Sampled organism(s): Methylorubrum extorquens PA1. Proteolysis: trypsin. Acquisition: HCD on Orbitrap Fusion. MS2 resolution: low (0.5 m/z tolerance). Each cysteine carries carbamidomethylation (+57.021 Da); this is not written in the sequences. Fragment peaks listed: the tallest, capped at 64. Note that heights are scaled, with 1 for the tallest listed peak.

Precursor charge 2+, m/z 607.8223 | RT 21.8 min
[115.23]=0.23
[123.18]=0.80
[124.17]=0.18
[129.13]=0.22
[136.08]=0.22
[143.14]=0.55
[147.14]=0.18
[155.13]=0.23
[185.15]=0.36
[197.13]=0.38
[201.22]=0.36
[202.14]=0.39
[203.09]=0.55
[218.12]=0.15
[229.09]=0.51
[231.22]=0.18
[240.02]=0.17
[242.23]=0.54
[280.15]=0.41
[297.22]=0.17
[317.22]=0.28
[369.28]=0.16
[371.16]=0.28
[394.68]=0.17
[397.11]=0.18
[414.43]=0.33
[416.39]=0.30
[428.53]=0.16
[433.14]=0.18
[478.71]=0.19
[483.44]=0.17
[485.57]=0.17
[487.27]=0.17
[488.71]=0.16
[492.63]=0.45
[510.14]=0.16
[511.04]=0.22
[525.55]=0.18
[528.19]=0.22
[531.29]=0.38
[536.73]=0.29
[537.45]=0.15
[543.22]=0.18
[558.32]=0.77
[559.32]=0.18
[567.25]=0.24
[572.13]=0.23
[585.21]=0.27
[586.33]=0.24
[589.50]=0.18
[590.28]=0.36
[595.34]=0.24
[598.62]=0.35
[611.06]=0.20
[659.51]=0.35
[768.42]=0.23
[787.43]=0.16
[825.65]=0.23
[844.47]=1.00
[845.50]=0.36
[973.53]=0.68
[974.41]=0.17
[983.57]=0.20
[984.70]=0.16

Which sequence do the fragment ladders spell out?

Converting the precursor at m/z 607.8223 (2+) to neutral mass gives 1213.630 Da.

y series from the C-terminal end, starting value H2O + H+ (19.018):
y1 147.14: +128.12 = K/Q
y2 218.12: +70.98 = A
y3 317.22: +99.10 = V
y4 416.39: +99.17 = V
y5 531.29: +114.90 = D
y6 659.51: +128.22 = K/Q
y7 787.43: +127.92 = K/Q
y8 844.47: +57.04 = G
y9 973.53: +129.06 = E
From the final y ion to the full peptide (MH+): 241.11 = a gap that may be K/Q + L/I (this step gives no order)

b series, read from the N-terminus, starting from a proton (1.007):
b2 143.14: +142.13 = perhaps A + A
b3 242.23: +99.09 = V
b4 371.16: +128.93 = E

That gives [142.13 Da]VEG(K/Q)(K/Q)DVVA(K/Q); these steps do not settle the rest.

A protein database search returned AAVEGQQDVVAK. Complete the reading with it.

142.13 = AA (calculated 142.074)
Peptide mass: 1213.630 Da (calculated).

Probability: 0.99
Fragment matches: 147.14 [y1] | 218.12 [y2] | 317.22 [y3] | 416.39 [y4] | 531.29 [y5] | 659.51 [y6] | 787.43 [y7] | 844.47 [y8] | 973.53 [y9] | 487.27 [y9^2+] | 143.14 [b2] | 242.23 [b3] | 371.16 [b4] | 129.13 [y1-18] | 115.23 [a2] | 598.62 [prec-18^2+] | 845.50 [y8 13C] | 974.41 [y9 13C]